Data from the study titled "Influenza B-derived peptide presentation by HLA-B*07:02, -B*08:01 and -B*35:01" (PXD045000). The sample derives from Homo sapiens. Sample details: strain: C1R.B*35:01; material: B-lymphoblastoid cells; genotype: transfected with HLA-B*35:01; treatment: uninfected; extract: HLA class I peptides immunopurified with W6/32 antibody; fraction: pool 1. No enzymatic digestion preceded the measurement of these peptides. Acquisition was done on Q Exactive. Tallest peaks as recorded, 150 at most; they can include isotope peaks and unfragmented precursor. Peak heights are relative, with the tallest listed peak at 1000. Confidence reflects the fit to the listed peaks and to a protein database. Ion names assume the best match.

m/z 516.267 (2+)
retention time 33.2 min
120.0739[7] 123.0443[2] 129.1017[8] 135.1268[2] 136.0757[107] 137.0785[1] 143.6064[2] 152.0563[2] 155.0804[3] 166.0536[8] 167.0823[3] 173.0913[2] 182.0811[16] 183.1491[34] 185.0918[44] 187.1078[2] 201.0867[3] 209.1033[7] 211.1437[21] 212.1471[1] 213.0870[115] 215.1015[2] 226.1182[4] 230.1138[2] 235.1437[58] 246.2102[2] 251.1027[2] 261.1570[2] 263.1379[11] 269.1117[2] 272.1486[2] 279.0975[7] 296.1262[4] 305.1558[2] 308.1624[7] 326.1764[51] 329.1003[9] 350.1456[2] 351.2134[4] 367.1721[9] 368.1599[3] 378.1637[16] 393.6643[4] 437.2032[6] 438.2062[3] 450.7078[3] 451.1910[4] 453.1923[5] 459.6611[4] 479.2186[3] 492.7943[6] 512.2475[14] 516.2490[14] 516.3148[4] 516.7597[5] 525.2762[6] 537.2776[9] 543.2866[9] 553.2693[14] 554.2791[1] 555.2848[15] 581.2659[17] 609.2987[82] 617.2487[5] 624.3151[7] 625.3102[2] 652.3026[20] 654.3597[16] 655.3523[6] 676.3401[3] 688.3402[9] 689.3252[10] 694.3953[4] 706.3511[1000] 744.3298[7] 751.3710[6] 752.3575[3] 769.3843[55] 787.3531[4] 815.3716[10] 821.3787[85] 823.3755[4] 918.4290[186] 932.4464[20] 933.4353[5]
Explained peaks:
182.0811	y1 +Y
269.1117	y2 +S
512.2475	y4 +RS
609.2987	y5 +P
305.1558	y5++
706.3511	y6 +P
821.3787	y7 +D
918.4290	y8 +P
211.1437	b2 +LP
251.1027	y2-H2O
688.3402	y6-H2O
689.3252	y6-NH3
308.1624	b3-H2O
183.1491	a2
185.0918	int PD-CO
213.0870	int PD
351.2134	int PPR
525.2762	int PPRSS
136.0757	Imm-Y
137.0785	Imm-Y isotope
212.1471	b2 isotope
Best candidate: LPDPPRSSY
Confidence: 99%
Alternative assignments: none found
Calculated mass: 1030.5084 Da
Backbone bonds with an ion: 7 of 8
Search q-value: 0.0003
Source protein: YLP motif-containing protein 1 (YLPM1, P49750)
Protein positions: 745-753
Species: Homo sapiens
Measured neutral mass: 1030.519 Da